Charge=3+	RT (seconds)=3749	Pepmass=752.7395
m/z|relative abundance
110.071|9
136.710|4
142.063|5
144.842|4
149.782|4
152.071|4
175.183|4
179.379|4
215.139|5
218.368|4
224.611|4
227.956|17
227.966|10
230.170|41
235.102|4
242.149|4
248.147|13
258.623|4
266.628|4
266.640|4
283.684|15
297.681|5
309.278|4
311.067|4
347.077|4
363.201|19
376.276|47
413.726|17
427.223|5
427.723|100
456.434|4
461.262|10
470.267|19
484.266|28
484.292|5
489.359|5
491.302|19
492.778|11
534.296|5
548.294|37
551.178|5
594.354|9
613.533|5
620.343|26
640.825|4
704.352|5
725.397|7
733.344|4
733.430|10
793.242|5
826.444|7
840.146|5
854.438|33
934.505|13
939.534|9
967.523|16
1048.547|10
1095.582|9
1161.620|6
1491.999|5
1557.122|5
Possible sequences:
1. [+229.1629]-AH[+57.0215]VMEIQLNGGSIEDK[+229.1629], fair, 75%
Neutral mass: 2255.197 Da
Ions assigned:
imm(H)	110.07
cleaved tag	230.17
internal IQ	242.15
b2++	248.15
b3++	297.68
b4++	363.20
y1	376.28
b5++	427.72
b6++	484.27
y2	491.30
b7++	548.29
b3	594.35
y3	620.34
b4	725.40
y4	733.43
a5	826.44
b5	854.44
y7	934.51
a6	939.53
b6	967.52
y8	1048.55
b7	1095.58
y9	1161.62

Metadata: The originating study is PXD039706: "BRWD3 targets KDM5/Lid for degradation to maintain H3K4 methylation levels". Source organism: Drosophila melanogaster. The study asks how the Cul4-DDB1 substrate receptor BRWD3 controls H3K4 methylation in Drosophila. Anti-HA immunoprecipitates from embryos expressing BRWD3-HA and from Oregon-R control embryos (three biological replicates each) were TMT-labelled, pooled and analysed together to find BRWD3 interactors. Conditions of this sample: material: embryos; time: 18-24 h after egg laying; extract: anti-HA immunoprecipitation; mixed conditions: BRWD3-HA IP and Oregon-R control IP, 3 replicates each. Peptides were produced with trypsin as the protease. MS instrument: Orbitrap Fusion | fragmentation: HCD.